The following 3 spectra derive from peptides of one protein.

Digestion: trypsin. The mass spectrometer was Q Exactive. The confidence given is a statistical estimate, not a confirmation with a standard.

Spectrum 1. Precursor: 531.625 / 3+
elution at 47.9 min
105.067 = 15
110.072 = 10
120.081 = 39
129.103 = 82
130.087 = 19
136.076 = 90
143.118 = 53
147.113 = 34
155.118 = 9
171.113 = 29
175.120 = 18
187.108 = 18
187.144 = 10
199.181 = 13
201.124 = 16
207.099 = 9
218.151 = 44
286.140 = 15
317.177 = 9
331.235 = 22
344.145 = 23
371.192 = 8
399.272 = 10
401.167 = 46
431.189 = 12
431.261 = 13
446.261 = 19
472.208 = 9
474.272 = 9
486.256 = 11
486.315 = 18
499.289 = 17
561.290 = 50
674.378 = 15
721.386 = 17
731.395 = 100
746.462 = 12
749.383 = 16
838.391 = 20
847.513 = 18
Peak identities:
- y1 +K, 147.113
- y2 +A, 218.151
- y3 +I, 331.235
- y4 +D, 446.261
- y5 +D, 561.290
- y6 +I, 674.378
- y7 +G, 731.395
- b7, 749.383
- y1-H2O, 129.103
- y1-NH3, 130.087
- y2-NH3, 201.124
- b4-H2O, 474.272
- a7, 721.386
- LG-CO internal, 143.118
- LG internal, 171.113
- GID internal, 286.140
- IDD internal, 344.145
- LEGA internal, 371.192
- GIDD internal, 401.167
- imm(Y), 136.076
Peptide call: YSKLEGALGIDDIAK, probability 99%

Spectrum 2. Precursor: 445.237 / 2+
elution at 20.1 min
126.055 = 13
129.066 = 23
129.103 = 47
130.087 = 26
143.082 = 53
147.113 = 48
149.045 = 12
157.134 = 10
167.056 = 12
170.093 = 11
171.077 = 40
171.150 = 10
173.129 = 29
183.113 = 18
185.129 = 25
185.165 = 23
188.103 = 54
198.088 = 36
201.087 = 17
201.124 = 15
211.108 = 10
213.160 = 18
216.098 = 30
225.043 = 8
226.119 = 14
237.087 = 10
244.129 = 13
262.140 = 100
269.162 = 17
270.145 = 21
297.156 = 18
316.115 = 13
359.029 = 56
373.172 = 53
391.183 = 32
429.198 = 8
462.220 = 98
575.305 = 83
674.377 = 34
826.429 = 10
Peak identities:
- y1 +K, 147.113
- y2 +D, 262.140
- y3 +E, 391.183
- y4 +A, 462.220
- y5 +I, 575.305
- y6 +V, 674.377
- b2 +NT, 216.098
- y1-H2O, 129.103
- y1-NH3, 130.087
- y2-H2O, 244.129
- y3-H2O, 373.172
- b2-H2O, 198.088
- b3-H2O, 297.156
- a2, 188.103
- IA-CO internal, 157.134
- TV-CO internal, 173.129
- TV-H2O internal, 183.113
- IA internal, 185.129
- VI-CO internal, 185.165
- AE internal, 201.087
- TV internal, 201.124
- VI internal, 213.160
- AED internal, 316.115
- IAED internal, 429.198
Peptide call: NTVIAEDK, probability 99%

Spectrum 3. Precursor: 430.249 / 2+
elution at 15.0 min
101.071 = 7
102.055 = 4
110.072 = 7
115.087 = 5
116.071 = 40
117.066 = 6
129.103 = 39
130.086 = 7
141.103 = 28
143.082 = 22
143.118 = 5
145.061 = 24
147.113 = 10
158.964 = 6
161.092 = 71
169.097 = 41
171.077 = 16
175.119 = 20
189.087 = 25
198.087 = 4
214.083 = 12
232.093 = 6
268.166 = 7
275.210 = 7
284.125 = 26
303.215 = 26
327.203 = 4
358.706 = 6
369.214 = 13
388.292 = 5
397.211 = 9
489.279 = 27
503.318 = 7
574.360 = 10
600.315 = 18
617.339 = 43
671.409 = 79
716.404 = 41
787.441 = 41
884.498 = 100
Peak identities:
- y1 +K, 147.113
- y2 +K, 275.210
- y3 +I, 388.292
- y4 +D, 503.318
- y5 +A, 574.360
- y6 +P, 671.409
- b2 +TS, 189.087
- y1-H2O, 129.103
- y1-NH3, 130.086
- y6-H2O++, 327.203
- b2-H2O, 171.077
- a2, 161.092
- PAD internal, 284.125
- PADI internal, 397.211
Peptide call: TSPADIKK, probability 99%
Probably mixed in: TSSGAPAVQGEKR, charge 3, m/z 429.89; its peaks: y1 175.119, y2 303.215, y4 489.279, y5 617.339, y6 716.404, y7 787.441, y8 884.498

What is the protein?
Alcohol dehydrogenase iron-type/glycerol dehydrogenase GldA domain-containing protein (HMPREF9195_01532, A0AA87TG55, Treponema medium).

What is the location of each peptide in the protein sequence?
YSKLEGALGIDDIAK (298-312), NTVIAEDK (332-339), TSPADIKK (364-371).

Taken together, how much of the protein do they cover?
Residues covered: 31; residues in the protein: 384; coverage: 8%.